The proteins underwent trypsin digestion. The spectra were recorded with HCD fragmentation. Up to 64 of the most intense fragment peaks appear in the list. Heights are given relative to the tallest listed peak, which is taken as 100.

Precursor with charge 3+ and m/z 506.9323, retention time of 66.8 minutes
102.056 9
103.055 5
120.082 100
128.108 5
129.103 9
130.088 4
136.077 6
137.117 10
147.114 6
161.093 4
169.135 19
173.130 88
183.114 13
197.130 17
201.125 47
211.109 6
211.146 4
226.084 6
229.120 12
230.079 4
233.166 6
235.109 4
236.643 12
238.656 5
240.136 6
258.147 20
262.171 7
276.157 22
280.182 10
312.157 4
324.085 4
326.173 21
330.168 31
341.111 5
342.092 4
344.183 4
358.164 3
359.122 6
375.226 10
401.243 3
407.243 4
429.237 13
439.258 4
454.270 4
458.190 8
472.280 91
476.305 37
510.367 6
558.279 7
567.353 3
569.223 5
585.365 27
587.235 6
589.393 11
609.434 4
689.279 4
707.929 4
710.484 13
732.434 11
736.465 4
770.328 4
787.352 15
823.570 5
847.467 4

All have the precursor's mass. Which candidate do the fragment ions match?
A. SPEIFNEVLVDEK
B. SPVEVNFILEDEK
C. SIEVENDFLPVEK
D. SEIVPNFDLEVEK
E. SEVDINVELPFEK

The answer is C. b and y ions that find a matching peak: 2 for A, 2 for B, 13 for C, 5 for D and 2 for E.

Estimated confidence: very strong, 99%
Peak labels: 147.11 y1 +K, 276.16 y2 +E, 375.23 y3 +V, 472.28 y4 +P, 236.64 y4 2+, 585.37 y5 +L, 732.43 y6 +F, 847.47 y7 +D, 201.13 b2 +SI, 330.17 b3 +E, 429.24 b4 +V, 558.28 b5 +E, 787.35 b7 +ND, 129.10 y1-H2O, 130.09 y1-NH3, 258.15 y2-H2O, 454.27 y4-H2O, 567.35 y5-H2O, 183.11 b2-H2O, 312.16 b3-H2O, 770.33 b7-NH3, 173.13 a2, 401.24 a4, 169.14 internal PV-CO, 197.13 internal PV, 211.11 internal EV-H2O, 211.15 internal LP, 229.12 internal EV, 230.08 internal ND, 326.17 internal PVE, 341.11 internal END-H2O, 358.16 internal EVE, 359.12 internal END, 439.26 internal LPVE, 458.19 internal VEND, 102.06 imm E, 120.08 imm F